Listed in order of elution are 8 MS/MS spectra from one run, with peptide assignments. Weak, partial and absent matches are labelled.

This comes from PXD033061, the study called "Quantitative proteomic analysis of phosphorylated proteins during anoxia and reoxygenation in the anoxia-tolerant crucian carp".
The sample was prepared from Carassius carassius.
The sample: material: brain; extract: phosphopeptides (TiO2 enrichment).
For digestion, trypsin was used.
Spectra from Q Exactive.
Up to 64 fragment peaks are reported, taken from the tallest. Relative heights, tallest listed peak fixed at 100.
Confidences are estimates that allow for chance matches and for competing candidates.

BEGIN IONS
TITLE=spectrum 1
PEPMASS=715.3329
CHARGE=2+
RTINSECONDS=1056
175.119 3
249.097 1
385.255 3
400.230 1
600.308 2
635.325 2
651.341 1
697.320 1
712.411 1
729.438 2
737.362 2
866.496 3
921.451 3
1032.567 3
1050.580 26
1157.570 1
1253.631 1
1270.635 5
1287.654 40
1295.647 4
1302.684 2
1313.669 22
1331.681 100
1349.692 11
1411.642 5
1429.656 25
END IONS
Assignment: (-17.03)-QTS(+79.97)PSHSTRPIR, medium, 80% / (-17.03)-QT(+79.97)SPSHSTRPIR, very low, 10%
Localization is not certain.
From protein: Serine/arginine repetitive matrix protein 1 (LOC113117446, A0A6P6R8Z9)
Peak assignments (best match): 1050.580 = y9, 1429.656 = p, 866.496 = y7, 1032.567 = y9-H2O, 385.255 = y3, 175.119 = y1, 729.438 = y6, 712.411 = y6-NH3, 1157.570 = b11-H3PO4

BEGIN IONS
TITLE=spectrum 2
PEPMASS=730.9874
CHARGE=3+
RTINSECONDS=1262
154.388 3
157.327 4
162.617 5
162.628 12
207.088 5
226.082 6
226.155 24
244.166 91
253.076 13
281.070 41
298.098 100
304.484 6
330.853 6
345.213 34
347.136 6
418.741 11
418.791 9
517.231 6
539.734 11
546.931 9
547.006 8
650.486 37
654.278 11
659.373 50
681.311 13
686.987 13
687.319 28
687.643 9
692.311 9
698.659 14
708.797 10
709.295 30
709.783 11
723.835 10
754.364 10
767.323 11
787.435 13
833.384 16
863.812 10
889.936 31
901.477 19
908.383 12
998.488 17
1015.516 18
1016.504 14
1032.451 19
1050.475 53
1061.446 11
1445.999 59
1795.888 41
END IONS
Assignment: C(+57.02)HPKEDES(+79.97)LNNQNSLTPK, fairly high, 90%
Formula: C86H140N27O36PS
Precursor mass error: -0.4 ppm
Bonds covered: 8 of 17
From protein: Chondroitin sulfate proteoglycan 5b isoform X1 (cspg5b, A0A6P6RIY3)
Peak assignments: 298.098 = b2, 244.166 = y2, 659.373 = y6, 1795.888 = y16-H3PO4, 345.213 = y3, 226.155 = y2-H2O, 901.477 = y8, 1015.516 = y9, 998.488 = y9-NH3, 787.435 = y7, 767.323 = b6, 539.734 = b9-H3PO4++

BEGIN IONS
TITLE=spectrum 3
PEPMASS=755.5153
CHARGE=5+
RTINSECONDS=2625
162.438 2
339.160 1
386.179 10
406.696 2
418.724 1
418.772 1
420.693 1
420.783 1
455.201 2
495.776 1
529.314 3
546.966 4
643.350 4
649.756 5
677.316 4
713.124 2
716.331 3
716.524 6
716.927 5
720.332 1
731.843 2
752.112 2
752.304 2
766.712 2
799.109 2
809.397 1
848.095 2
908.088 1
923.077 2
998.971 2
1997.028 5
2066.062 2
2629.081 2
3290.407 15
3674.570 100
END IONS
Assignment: GGRDPGHYS(+79.97)EDEDS(+79.97)DTEEYREAKPHINPVTGR, medium, 75% / GGRDPGHYS(+79.97)EDEDSDT(+79.97)EEYREAKPHINPVTGR, very low, 5% / something unlisted, very low, 20%
Localization is not certain.
Peak assignments (best match): 3290.407 = y28-H3PO4, 386.179 = b4, 1997.028 = y17, 643.350 = y6, 677.316 = b7, 529.314 = y5, 923.077 = y23+++, 752.112 = p-NH3^5, 455.201 = b9-H3PO4++, 339.160 = b7++, 495.776 = y9++, 420.693 = b8++

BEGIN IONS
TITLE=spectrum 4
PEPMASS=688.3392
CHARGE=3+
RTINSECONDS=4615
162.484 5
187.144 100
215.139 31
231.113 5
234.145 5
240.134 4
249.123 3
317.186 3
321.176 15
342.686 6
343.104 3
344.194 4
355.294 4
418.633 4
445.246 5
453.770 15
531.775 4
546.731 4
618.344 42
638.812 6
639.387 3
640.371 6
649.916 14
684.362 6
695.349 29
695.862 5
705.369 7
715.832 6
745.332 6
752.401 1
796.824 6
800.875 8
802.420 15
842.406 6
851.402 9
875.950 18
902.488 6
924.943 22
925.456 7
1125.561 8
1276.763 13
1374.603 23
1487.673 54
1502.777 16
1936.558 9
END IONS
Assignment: TLFTLGSGSQAS(+79.97)KSPSLSSK, medium, 65% / TLFTLGS(+79.97)GSQASKSPSLSSK, very low, 15% / TLFTLGSGS(+79.97)QASKSPSLSSK, very low, 10%
Localization is not certain.
Peak assignments (best match): 187.144 = a2, 1487.673 = y15, 618.344 = y6, 215.139 = b2, 695.349 = y15-H3PO4++, 924.943 = y18++, 875.950 = y18-H3PO4++, 1502.777 = y16-H3PO4, 802.420 = y17-H3PO4++, 321.176 = y3, 851.402 = y17++, 800.875 = y16++, 705.369 = y7, 842.406 = y17-H2O++, 715.832 = y14++, 902.488 = y9-H3PO4, 234.145 = y2, 231.113 = internal FT-H2O, 445.246 = b4-H2O, 344.194 = b3-H2O, 249.123 = internal FT

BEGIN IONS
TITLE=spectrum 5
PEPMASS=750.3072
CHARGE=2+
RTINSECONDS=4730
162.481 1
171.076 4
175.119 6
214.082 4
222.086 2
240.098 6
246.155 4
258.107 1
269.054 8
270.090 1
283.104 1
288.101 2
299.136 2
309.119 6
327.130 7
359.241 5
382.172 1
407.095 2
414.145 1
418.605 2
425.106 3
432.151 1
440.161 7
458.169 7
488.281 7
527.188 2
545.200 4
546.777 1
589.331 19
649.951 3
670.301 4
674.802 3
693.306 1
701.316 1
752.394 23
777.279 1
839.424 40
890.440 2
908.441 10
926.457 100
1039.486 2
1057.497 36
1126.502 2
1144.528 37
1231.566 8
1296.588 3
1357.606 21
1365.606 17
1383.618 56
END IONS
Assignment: S(+79.97)TSSMSSYTELAR, medium, 70% / ST(+79.97)SSMSSYTELAR, very low, 25%
Localization is not certain.
From protein: Protein-serine/threonine kinase (LOC113081119, A0A6P6NIM7)
Peak assignments (best match): 926.457 = y8, 839.424 = y7, 1144.528 = y10, 1057.497 = y9, 752.394 = y6, 589.331 = y5, 908.441 = y8-H2O, 1231.566 = y11, 269.054 = b2, 488.281 = y4, 175.119 = y1, 359.241 = y3, 246.155 = y2, 171.076 = b2-H3PO4, 425.106 = b4-H2O, 1039.486 = y9-H2O, 258.107 = b3-H3PO4, 701.316 = p-H3PO4++

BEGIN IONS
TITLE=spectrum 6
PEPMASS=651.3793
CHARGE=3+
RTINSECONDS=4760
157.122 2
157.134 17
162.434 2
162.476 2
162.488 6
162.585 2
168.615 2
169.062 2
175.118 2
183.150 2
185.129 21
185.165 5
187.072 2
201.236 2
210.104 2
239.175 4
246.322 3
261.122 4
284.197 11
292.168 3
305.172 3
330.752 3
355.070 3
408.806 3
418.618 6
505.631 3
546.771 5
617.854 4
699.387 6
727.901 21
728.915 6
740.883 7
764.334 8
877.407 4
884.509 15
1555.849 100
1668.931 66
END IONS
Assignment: ALVLTGYGGYDKVKLQVK, fairly high, 90%
Formula: C91H150N22O25
Precursor mass error: +0.9 ppm
Bonds covered: 6 of 17
Peak assignments: 1555.849 = y14, 1668.931 = y15, 727.901 = y13++, 185.129 = b2, 157.134 = a2, 884.509 = y16++, 284.197 = b3, 699.387 = y12++, 617.854 = y11++

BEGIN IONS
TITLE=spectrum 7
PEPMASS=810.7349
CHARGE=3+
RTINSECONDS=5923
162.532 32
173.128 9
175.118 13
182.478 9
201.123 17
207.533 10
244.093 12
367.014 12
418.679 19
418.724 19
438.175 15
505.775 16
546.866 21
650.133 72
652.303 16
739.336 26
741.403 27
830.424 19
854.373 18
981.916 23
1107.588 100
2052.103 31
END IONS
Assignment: SIATGKQPS(+79.97)MEIPPTAPPQPFR, very low, 35% / SIAT(+79.97)GKQPSMEIPPTAPPQPFR, very low, 20% / something unlisted, low, 45%
Localization is not certain.
Peak assignments (best match): 1107.588 = y10, 741.403 = y6, 201.123 = b2, 505.775 = y9++, 175.118 = y1, 173.128 = a2

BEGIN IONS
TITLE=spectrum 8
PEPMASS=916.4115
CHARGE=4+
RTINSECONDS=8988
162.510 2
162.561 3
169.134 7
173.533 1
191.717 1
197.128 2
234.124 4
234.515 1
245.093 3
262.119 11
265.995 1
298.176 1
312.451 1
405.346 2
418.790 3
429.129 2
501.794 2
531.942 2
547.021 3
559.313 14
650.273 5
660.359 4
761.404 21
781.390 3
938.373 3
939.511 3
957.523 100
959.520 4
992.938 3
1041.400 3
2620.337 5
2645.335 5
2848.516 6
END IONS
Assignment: NFS(+79.97)PLATDIMSHTC(+57.02)GSLDESADYLPVTTPSVEK, very low, 30% / NFSPLATDIMSHTC(+57.02)GSLDES(+79.97)ADYLPVTTPSVEK, very low, 5% / NFSPLATDIMS(+79.97)HTC(+57.02)GSLDESADYLPVTTPSVEK, very low, 5% / NFSPLATDIMSHTC(+57.02)GS(+79.97)LDESADYLPVTTPSVEK, very low, 5% / something unlisted, low, 55%
Localization is not certain.
Peak assignments (best match): 957.523 = y9, 761.404 = y7, 559.313 = y5, 262.119 = b2, 169.134 = internal PV-CO, 234.124 = a2, 660.359 = y6, 245.093 = b2-NH3, 939.511 = y9-H2O, 197.128 = internal PV, 298.176 = internal PVT